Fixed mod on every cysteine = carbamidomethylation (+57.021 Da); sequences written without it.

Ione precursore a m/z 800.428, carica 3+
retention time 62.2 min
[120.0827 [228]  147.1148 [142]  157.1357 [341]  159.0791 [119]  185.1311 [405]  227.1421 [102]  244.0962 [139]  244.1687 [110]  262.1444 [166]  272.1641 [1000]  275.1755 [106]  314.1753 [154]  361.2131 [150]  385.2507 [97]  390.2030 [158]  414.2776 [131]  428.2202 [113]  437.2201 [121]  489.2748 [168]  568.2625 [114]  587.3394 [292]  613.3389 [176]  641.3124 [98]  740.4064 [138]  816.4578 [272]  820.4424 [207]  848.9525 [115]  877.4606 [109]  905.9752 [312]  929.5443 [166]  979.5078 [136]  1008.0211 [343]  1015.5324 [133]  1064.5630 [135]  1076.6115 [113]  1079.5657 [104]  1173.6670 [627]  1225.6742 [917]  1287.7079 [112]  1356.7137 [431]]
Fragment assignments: 147.1148 = y1 +K | 262.1444 = y2 +D | 361.2131 = y3 +V | 740.4064 = y6 +HEI | 1015.5324 = y8 +FQ | 1225.6742 = y10 +PL | 613.3389 = y10 2+ | 1356.7137 = y11 +M | 820.4424 = y14 2+ +PSV | 848.9525 = y15 2+ +G | 877.4606 = y16 2+ +G | 905.9752 = y17 2+ +G | 979.5078 = y18 2+ +F | 1008.0211 = y19 2+ +G | 1064.5630 = y20 2+ +L | 159.0791 = b2 +TG | 272.1641 = b3 +I | 385.2507 = b4 +L | 244.1687 = a3 | 120.0827 = F immonium
Plausible peptides:
1. TGILGFGGGPSVMPLFQHEIVDK (99%)
Modifications: none | Formula: C110H171N27O31S | Calculated monoisotopic mass: 2398.2355 Da | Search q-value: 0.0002 | Species: Brochothrix thermosphacta
Probable second peptide in the scan: ALENPFLDIVVDQK/2 at m/z 800.95, with 185.1311 = b2 | 275.1755 = y2 | 314.1753 = b3 | 390.2030 = y3 | 428.2202 = b4 | 489.2748 = y4 | 816.4578 = y7 | 929.5443 = y8 | 1076.6115 = y9 | 1173.6670 = y10 | 1287.7079 = y11

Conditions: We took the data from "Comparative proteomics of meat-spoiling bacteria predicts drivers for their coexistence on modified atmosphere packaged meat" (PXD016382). The sample: material: bacterial cells; medium: meat simulation medium; time: exponential growth phase. Enzyme: trypsin. The measurements used Q Exactive HF-X as the mass spectrometer and HCD for fragmentation.